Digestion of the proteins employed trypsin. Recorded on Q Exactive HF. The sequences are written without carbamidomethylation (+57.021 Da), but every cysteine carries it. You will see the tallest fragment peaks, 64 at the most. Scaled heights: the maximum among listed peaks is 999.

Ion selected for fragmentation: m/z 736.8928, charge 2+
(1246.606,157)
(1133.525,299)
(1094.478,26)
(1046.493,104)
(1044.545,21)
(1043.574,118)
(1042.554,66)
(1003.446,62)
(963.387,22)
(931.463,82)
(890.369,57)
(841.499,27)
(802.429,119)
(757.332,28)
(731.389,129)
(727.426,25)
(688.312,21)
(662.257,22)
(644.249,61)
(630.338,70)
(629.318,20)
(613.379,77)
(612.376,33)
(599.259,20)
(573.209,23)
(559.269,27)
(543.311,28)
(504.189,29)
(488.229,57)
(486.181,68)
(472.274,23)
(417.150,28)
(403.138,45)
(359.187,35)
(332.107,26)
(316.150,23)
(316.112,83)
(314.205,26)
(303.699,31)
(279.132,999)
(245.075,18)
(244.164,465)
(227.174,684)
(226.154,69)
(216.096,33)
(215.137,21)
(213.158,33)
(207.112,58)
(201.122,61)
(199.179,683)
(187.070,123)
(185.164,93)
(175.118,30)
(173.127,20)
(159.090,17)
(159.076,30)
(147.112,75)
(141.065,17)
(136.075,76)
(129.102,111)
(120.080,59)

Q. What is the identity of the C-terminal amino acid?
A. Lysine, i.e. K.

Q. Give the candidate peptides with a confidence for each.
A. ILISDEATSALDPK - confident

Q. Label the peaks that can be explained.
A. y(1)-H2O (129.102); int SA-H2O (141.065); y(1) (147.112); int SA (159.076); int IS-CO (173.127); a(2) (199.179); int IS (201.122); y(2)-H2O (226.154); b(2) (227.174); y(2) (244.164); int DE (245.075); int LIS (314.205); int DEA (316.112); int ISD (316.150); int SDE (332.107); y(3) (359.187); y(4) (472.274); y(5) (543.311); y(6) (630.338); y(7) (731.389); y(8) (802.429); y(9) (931.463); y(10) (1046.493); y(11) (1133.525); y(12) (1246.606)

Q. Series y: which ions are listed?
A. y1, y2, y3, y4, y5, y6, y7, y8, y9, y10, y11 and y12.

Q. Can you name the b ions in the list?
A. b2.